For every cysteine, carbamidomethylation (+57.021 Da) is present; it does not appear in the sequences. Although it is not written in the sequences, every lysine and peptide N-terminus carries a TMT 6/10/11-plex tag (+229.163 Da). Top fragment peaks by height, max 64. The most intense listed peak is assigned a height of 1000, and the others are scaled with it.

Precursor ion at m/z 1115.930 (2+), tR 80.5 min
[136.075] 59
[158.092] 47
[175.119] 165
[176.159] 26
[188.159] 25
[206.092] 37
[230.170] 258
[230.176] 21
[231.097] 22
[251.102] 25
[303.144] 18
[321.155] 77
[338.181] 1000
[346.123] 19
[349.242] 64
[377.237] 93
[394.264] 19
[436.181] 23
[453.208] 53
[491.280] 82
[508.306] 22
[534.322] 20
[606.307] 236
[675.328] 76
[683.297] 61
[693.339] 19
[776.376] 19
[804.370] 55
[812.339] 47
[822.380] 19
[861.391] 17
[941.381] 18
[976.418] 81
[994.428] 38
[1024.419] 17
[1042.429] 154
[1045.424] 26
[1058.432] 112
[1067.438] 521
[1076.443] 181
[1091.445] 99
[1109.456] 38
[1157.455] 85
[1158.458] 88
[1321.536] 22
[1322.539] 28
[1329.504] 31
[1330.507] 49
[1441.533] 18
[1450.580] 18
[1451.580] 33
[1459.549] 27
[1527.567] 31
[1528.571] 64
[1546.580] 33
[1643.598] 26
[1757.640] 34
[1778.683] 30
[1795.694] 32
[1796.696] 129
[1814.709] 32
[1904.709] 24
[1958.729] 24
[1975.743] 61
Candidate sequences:
#1 FNDS[+79.9663]EGDDTEETEDYR 99%
Molecular formula: C85[13C]4H129N21[15N]O43P; Matched intensity: 65%; From protein: Bcl-2-associated transcription factor 1 (BCLAF1, Q9NYF8); Species: Homo sapiens; Observed mass: 2229.845 Da; Order not shown by the fragments: S4-E5, G6-D7, T12-E13
Annotation:
mz,ion
136.075,immonium Y
158.092,y1-17
175.119,y1
230.170,intact tag
231.097,internal-TE
321.155,y2-17
338.181,y2
346.123,internal-DTE
349.242,a1
377.237,b1
436.181,y3-17
453.208,y3
491.280,b2
606.307,b3
675.328,b4-98
683.297,y5
804.370,b5-98
812.339,y6
861.391,b6-98
941.381,y7
976.418,b7-98
1024.419,y8-18
1042.429,y8
1091.445,b8-98
1157.455,y9
1158.458,y9+i
1321.536,b10-98
1322.539,b10-98+i
1329.504,y11
1330.507,y11+i
1450.580,b11-98
1527.567,y13-98
1795.694,b14-98

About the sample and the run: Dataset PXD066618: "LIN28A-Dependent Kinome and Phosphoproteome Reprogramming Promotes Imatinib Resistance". The biological material was derived from Homo sapiens. Conditions of this sample: material: cells; medium: IMDM with GlutaMAX and 10% fetal bovine serum; extract: pSer/pThr phosphopeptides (Ti4+-IMAC). Digested with trypsin. These are HCD spectra acquired on Q Exactive Plus.